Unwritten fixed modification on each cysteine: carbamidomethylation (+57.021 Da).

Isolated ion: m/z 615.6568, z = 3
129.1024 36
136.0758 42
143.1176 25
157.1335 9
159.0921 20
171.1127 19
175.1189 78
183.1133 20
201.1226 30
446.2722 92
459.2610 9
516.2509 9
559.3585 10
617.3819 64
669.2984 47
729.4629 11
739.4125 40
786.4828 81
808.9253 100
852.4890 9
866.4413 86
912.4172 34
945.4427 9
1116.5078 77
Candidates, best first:
#1 LDGSRPGDGGFGLGLSIAR (90%)
Mods: none
Precursor error: -3.0 ppm
Backbone bonds with an ion: 8 of 18
Protein: histidine kinase (pfeS-II, Q88MC1)
Protein's organism: Pseudomonas putida
Order not fixed by the main ion series: G3-G10, L13-G14, S16-A18
Annotated peaks: 175.12 = y1+, 446.27 = y4+, 559.36 = y5+, 729.46 = y7+, 786.48 = y8+, 808.93 = y17++, 866.44 = y18++, 912.42 = b10+, 1116.51 = b12+, 201.12 = a2+, 143.12 = GL-CO internal, 171.11 = GL internal

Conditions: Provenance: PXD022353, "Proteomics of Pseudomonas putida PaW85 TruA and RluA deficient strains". Taxonomy: Pseudomonas putida KT2440. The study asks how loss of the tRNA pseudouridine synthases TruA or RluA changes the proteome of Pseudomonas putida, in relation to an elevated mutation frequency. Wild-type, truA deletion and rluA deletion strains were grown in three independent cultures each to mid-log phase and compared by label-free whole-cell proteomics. The sample: strain: PaW85 (KT2440 isogenic); material: whole cells; genotype: wild type; medium: M9 glucose + casamino acids; time: mid-log phase. The peptides come from proteins digested with trypsin. MS instrument: LTQ Orbitrap XL.